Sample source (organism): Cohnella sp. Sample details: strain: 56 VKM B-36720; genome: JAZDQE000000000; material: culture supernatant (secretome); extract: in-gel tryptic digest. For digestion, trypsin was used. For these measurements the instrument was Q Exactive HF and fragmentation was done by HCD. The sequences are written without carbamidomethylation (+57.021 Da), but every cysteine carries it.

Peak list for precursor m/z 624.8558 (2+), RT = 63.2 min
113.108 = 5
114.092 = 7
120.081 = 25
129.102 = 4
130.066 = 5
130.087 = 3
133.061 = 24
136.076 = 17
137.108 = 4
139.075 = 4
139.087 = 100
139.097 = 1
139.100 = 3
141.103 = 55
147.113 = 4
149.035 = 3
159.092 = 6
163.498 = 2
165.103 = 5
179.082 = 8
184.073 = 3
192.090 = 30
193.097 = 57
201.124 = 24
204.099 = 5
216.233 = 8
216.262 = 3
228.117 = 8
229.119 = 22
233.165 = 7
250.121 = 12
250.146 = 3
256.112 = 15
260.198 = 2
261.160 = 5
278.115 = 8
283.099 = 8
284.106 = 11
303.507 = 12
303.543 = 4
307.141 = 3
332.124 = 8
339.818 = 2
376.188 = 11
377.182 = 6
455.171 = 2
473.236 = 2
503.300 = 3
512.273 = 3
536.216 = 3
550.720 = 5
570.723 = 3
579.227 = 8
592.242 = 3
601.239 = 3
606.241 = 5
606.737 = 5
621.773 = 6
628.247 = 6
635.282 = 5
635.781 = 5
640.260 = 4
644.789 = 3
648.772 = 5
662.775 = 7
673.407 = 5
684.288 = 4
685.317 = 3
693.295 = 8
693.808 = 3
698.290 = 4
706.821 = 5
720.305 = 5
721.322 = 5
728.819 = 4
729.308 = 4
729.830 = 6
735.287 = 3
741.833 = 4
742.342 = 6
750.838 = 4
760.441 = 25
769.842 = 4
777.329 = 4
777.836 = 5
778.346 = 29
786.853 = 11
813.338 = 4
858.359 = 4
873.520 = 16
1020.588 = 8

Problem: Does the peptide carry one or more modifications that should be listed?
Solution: No, none.

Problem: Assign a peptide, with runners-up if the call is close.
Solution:
1. DIFISGLGWIK [99%]

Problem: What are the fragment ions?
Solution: 147.113 = y1+ | 260.198 = y2+ | 503.300 = y4+ | 673.407 = y6+ | 760.441 = y7+ | 873.520 = y8+ | 1020.588 = y9+ | 229.119 = b2+ | 376.188 = b3+ | 129.102 = y1-H2O+ | 130.087 = y1-NH3+ | 201.124 = a2+ | 120.081 = immonium F | 159.092 = immonium W